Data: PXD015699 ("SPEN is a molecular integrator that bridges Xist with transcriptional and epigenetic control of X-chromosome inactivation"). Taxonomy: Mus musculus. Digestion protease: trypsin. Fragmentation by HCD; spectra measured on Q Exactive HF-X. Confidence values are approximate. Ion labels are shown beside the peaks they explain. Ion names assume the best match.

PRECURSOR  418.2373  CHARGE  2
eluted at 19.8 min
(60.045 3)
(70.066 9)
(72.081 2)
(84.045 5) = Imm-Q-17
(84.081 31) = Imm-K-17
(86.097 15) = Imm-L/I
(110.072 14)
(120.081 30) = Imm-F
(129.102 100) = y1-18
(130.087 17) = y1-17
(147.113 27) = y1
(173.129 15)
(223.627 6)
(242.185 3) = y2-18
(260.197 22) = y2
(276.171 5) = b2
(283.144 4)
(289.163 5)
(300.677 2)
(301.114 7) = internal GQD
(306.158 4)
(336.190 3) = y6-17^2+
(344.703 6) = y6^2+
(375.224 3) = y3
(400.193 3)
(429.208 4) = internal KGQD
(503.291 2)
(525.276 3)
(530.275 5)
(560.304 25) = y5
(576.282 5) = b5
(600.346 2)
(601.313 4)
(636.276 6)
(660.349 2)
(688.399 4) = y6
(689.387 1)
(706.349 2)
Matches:
- FKGQDLK [secure]
PTMs: none
Intensity explained: 76%
From protein: RNA-binding protein 26 (Rbm26, Q6NZN0)
Organism: Mus musculus
Neutral mass: 834.460 Da
Order taken from the database: G3-Q4